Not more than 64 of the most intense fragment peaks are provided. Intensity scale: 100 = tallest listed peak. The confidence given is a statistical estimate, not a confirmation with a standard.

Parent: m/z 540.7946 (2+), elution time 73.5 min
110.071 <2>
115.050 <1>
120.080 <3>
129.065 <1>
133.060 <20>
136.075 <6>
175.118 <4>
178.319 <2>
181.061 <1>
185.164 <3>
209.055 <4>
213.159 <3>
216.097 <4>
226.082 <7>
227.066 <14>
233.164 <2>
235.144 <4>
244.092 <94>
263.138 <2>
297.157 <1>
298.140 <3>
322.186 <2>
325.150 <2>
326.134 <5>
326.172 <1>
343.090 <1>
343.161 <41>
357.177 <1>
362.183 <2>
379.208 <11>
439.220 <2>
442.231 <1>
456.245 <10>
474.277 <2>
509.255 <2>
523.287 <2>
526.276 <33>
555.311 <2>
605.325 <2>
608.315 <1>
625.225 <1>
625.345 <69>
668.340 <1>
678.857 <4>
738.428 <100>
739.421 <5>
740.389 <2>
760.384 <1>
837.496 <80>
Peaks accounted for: {"y1": 175.12, "y2": 322.19, "y3": 379.21, "y4": 526.28, "y5": 625.35, "y6": 738.43, "y7": 837.50, "b2": 244.09, "b3": 343.16, "b4": 456.25, "b5": 555.31, "y3-NH3": 362.18, "y4-NH3": 509.26, "y5-NH3": 608.32, "b2-H2O": 226.08, "b2-NH3": 227.07, "b3-H2O": 325.15, "b3-NH3": 326.13, "b4-NH3": 439.22, "a2": 216.10, "VI-CO internal": 185.16, "VI internal": 213.16, "immonium F": 120.08}
Top candidate: DQVIVFGFR (confidence 99%)
Modifications: none | Molecular formula: C51H77N13O13 | Calculated mass: 1079.5764 Da | Precursor error: -1.6 ppm | Matched intensity: 87% | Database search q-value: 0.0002 | Residues whose order the peaks leave open: D1-Q2

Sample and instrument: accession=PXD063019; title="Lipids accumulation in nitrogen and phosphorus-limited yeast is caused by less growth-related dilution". Species listed for the study: Yarrowia lipolytica and Rhodotorula toruloides. Digestion enzyme: trypsin. The peptide ions were fragmented by HCD.